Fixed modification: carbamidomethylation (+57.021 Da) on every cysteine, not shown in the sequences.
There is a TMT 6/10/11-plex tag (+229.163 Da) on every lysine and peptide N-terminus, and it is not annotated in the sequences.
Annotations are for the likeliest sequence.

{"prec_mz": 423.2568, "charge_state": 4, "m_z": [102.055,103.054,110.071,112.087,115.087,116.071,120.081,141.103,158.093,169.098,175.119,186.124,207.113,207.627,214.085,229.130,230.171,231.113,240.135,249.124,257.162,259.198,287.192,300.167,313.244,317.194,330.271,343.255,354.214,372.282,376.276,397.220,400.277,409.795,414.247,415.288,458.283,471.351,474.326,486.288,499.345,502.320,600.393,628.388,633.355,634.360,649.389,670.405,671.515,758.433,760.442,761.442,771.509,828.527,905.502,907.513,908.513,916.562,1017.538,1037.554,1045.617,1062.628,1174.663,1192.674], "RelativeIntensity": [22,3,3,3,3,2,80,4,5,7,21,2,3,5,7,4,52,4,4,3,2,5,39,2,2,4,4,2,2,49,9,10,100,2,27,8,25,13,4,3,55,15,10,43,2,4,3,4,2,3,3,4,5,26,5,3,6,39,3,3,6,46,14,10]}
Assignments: [(175.119, "y1"), (317.194, "y3"), (414.247, "y4"), (207.627, "y4(2+)"), (771.509, "y5"), (828.527, "y6"), (458.283, "y7(2+)"), (1062.628, "y8"), (287.192, "b1"), (400.277, "b2"), (499.345, "b3"), (628.388, "b4"), (158.093, "y1-NH3"), (229.130, "y2-NH3"), (300.167, "y3-NH3"), (397.220, "y4-NH3"), (259.198, "a1"), (372.282, "a2"), (471.351, "a3"), (600.393, "a4"), (141.103, "PA-CO internal"), (169.098, "PA internal"), (240.135, "PAA internal"), (415.288, "GK internal"), (502.320, "SGK internal"), (649.389, "FSGK internal"), (102.055, "E immonium"), (112.087, "R-NH3 immonium"), (120.081, "F immonium"), (230.171, "intact tag")]
Rank 1: GIVEFSGKPAAR
Certainty: high
Modifications: only the fixed ones | Elemental formula: C71[13C]8H130N18[15N]2O20 | Theoretical neutral mass: 1688.9979 Da | Precursor mass error: +0.1 ppm | Explained intensity: 80% | Cleavages seen: 10 of 11 | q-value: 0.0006 | Precursor neutral mass: 1688.998 Da | Order taken from the database: none

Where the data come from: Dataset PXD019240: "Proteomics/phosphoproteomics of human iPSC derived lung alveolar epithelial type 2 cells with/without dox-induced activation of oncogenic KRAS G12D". The sample was obtained from Homo sapiens. Experimental condition: strain: iPSC line with NKX2-1 GFP and SFTPC tdTomato reporters; material: iPSC-derived alveolar epithelial type 2 cells; genotype: doxycycline-inducible KRAS G12D in AAVS1; extract: whole proteome; tmt mix: doxycycline vs vehicle. Proteins were subjected to digestion with trypsin. Acquired on Q Exactive HF-X. These are deconvoluted peaks, so an ion of higher charge, the precursor included, can appear at its 1+ m/z.